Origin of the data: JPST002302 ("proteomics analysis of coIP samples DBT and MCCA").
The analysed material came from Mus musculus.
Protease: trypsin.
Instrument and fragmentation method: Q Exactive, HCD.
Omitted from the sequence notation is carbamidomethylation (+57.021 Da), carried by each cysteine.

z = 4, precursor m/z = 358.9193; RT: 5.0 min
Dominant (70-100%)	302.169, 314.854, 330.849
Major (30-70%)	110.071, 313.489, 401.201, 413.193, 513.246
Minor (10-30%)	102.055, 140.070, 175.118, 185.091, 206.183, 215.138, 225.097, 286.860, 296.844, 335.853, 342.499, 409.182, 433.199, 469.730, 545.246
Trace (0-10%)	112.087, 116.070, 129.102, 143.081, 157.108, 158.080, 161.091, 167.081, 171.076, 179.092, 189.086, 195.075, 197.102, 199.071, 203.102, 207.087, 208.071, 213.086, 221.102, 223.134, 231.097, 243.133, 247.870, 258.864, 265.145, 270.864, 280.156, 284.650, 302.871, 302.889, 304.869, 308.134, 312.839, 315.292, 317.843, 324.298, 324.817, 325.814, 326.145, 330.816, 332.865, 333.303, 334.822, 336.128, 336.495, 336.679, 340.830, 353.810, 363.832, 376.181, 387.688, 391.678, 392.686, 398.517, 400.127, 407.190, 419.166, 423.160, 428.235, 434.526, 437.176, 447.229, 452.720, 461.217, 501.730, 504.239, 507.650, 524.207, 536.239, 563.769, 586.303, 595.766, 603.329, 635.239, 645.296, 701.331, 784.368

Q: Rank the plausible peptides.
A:
1) IETSHM(ox)DGTNRR | firm

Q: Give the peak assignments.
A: 102.055 imm E, 110.071 imm H, 112.087 imm R-NH3, 157.108 y1-H2O, 175.118 y1, 215.138 a2, 223.134 y3^2, 243.133 b2, 265.145 y4-NH3^2, 302.169 y5^2, 308.134 internal TSH-H2O, 326.145 internal TSH, 334.822 y8^3, 363.832 y9^3, 400.127 internal HM(ox)D, 401.201 y7-CH4SO^2, 428.235 y3-NH3, 433.199 y7^2, 469.730 y8-CH4SO^2, 501.730 y8^2, 513.246 y9-CH4SO^2, 536.239 y9-H2O^2, 545.246 y9^2, 563.769 y10-CH4SO^2, 586.303 y5-NH3, 595.766 y10^2, 603.329 y5, 701.331 y6-NH3

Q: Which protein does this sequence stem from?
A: Nidogen-1 (Nid1, P10493), residues 1088 to 1099.